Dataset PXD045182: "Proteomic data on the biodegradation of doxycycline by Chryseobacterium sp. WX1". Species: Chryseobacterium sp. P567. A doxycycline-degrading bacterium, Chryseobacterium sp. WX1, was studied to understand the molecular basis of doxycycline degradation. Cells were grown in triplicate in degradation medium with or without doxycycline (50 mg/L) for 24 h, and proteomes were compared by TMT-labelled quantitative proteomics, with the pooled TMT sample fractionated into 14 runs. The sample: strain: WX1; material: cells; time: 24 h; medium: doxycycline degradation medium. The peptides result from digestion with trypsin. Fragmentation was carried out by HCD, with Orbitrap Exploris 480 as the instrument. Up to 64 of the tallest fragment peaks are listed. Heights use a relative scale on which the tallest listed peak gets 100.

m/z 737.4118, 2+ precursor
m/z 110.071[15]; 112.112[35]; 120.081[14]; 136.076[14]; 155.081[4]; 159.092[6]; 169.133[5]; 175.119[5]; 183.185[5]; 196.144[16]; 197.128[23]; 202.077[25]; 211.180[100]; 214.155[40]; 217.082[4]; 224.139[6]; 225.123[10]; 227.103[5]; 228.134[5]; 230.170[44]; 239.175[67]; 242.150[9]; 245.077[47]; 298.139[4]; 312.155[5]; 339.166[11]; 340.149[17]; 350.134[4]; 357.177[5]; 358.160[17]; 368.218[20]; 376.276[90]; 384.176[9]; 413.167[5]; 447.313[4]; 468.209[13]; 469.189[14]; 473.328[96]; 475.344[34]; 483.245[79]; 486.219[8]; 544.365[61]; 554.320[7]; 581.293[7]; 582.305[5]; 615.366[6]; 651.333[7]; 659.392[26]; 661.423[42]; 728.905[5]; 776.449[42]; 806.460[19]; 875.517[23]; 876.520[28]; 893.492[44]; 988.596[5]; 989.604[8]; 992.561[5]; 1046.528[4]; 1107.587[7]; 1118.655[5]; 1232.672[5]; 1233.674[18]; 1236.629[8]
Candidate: QIDELVDWVK[+229.1629] (prob. 99%)
Observed mass: 1472.809 Da | Residues whose order the peaks leave open: Q1-I2
Assignments: 376.276: y1, 475.344: y2, 661.423: y3, 776.449: y4, 875.517: y5, 988.596: y6, 1232.672: y8, 242.150: b2, 357.177: b3, 486.219: b4, 224.139: b2-18, 225.123: b2-17, 339.166: b3-18, 340.149: b3-17, 468.209: b4-18, 469.189: b4-17, 581.293: b5-18, 214.155: a2, 358.160: int(IDE), 159.092: Imm-W, 230.170: intact tag